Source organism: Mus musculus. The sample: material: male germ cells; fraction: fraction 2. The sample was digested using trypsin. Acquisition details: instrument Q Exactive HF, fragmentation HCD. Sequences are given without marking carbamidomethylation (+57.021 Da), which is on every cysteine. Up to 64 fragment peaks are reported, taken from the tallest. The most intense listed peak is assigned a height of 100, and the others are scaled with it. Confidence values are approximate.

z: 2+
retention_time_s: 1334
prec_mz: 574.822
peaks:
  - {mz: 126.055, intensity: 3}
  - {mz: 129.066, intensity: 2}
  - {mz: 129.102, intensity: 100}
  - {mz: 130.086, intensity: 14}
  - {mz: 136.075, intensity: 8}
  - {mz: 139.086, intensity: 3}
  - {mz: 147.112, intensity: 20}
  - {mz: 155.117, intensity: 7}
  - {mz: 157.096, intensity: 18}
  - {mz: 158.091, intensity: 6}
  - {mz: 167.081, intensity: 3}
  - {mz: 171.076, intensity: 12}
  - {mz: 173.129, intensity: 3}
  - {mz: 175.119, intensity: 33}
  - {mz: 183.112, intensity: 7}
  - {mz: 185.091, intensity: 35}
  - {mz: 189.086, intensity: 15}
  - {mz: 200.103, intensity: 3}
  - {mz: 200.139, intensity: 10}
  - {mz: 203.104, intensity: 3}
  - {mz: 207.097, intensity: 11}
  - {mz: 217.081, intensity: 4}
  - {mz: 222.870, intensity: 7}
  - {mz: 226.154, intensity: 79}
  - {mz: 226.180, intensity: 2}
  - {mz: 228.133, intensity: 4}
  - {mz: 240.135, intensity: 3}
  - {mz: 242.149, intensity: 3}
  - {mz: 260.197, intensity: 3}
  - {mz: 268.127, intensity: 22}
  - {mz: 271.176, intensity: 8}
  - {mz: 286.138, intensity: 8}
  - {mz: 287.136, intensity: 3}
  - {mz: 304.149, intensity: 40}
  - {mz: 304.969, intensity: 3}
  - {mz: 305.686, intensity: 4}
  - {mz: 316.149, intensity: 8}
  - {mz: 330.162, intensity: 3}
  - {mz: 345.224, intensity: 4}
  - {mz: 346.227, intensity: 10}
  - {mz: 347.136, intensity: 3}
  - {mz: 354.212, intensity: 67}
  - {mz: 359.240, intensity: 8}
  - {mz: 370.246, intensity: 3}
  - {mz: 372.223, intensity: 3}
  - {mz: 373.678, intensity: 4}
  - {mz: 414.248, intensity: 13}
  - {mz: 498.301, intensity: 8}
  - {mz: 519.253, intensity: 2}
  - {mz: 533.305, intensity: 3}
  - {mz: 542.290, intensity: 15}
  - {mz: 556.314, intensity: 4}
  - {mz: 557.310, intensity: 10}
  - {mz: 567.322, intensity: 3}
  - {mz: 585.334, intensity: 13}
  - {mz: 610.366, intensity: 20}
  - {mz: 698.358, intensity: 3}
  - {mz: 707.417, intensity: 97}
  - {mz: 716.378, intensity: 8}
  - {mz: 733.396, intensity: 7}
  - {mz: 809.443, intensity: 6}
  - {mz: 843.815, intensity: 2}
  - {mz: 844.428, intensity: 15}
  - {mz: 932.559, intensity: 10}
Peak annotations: 175.119 [y1] | 414.248 [y4] | 610.366 [y6] | 305.686 [y6²⁺] | 707.417 [y7] | 354.212 [y7²⁺] | 932.559 [y9] | 217.081 [b2] | 158.091 [y1-NH3] | 189.086 [a2] | 286.138 [a3] | 240.135 [internal PAA] | 533.305 [internal PPVPAA]
Hits: {"SEPKPPVPAAR": 0.95}
PTMs: none
Calculated monoisotopic mass: 1147.6350 Da
Share of listed intensity explained: 33%
Bond coverage: 5 of 10
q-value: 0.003
Source protein: Rab11 family-interacting protein 1 (Rab11fip1, Q9D620)
Protein's organism: Mus musculus
Neutral mass: 1147.629 Da
Order taken from the database: S1-E2, P3-K4, P6-V7, P8-A10